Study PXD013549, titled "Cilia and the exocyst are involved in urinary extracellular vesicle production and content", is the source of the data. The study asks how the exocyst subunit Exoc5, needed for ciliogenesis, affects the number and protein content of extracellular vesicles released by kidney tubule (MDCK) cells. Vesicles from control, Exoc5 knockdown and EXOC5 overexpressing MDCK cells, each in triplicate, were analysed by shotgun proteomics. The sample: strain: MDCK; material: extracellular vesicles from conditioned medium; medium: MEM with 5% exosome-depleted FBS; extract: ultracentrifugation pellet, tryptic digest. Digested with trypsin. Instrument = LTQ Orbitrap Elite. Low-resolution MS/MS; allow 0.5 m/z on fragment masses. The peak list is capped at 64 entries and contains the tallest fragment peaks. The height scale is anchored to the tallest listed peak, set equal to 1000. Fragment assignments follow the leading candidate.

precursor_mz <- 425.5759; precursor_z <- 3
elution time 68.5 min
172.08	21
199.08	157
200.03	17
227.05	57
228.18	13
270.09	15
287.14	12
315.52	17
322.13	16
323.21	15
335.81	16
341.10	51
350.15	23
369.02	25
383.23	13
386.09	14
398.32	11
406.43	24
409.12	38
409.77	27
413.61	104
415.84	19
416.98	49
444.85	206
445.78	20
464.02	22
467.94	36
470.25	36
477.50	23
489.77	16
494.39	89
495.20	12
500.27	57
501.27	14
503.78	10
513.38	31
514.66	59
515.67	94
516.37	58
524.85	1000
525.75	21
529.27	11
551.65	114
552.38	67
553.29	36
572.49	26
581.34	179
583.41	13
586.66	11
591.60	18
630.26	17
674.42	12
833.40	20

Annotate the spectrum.
y9++ at 524.85; y10++ at 581.34; a2 at 199.08; y9-H2O++ at 515.67; b2 at 227.05; b3 at 341.10; y4 at 470.25; y8++ at 467.94; y7 at 833.40

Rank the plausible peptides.
LINTSYLSVHK
Estimated confidence: firm, 99%
Next best: none found